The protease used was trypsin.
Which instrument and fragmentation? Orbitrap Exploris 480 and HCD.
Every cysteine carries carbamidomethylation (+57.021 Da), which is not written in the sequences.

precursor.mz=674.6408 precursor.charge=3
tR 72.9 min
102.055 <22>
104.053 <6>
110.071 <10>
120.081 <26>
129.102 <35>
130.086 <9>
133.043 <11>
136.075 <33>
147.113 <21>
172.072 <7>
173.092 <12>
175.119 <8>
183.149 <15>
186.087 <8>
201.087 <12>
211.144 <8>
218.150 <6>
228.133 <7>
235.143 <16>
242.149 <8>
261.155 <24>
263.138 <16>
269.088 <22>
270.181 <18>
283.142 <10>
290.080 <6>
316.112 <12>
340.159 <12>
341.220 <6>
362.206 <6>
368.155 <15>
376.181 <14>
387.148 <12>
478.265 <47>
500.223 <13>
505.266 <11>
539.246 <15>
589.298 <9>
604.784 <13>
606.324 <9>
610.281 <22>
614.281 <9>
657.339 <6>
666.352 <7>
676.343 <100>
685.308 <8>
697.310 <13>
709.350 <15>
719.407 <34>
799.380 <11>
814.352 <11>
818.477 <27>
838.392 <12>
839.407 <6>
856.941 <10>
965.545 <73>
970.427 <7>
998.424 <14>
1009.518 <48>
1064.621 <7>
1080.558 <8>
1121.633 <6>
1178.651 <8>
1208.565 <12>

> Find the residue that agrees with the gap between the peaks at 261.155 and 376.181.
Peak-to-peak difference 115.026; matches asparagine (N) with deamidation, residue mass 115.027.

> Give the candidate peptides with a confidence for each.
AEDAINAEPLCEVAYN(deam)NK - 95%

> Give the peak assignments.
immonium E at 102.055; y1-H2O at 129.102; y1-NH3 at 130.086; immonium C(cam) at 133.043; immonium Y at 136.075; y1 at 147.113; a2 at 173.092; b2 at 201.087; y2 at 261.155; b3 at 316.112; y3 at 376.181; b4 at 387.148; y4 at 539.246; y10^2 at 604.784; y5 at 610.281; b6 at 614.281; b7 at 685.308; y6 at 709.350; b8 at 814.352; y7 at 838.392; y8 at 998.424; y10 at 1208.565

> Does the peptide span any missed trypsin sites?
Missed sites: 0.

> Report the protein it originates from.
DUF4988 domain-containing protein (DWX27_08200, A0A412P9Z9, Bacteroides intestinalis), residues 375 to 392 (other genes whose proteins hold it: 3).

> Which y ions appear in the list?
y1, y2, y3, y4, y5, y6, y7, y8 and y10.